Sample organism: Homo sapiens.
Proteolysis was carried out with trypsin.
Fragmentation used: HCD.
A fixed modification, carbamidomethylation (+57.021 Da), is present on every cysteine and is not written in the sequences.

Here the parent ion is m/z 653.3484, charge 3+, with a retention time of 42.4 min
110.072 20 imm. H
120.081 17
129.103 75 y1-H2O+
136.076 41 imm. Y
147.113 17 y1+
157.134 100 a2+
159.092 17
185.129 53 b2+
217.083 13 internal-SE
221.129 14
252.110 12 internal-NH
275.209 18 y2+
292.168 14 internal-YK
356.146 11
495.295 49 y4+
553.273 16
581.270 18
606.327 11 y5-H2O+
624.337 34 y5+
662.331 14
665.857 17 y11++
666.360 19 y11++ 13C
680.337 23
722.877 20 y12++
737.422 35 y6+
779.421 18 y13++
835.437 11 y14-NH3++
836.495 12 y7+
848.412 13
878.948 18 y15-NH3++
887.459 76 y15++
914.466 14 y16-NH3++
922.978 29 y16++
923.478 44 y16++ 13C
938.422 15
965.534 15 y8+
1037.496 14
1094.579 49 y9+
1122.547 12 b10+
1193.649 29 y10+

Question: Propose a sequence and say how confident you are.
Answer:
* LASELNHVQ(deam)EVLEGYKK [99%]

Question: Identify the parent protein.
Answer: Keratin, type II cuticular Hb3 (KRT83, P78385), residues 181 to 197; number of other genes with the same peptide: 4.

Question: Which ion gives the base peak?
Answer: m/z 157.134 represents a2+, namely the first 2 residues (LA), charge 1+, minus CO.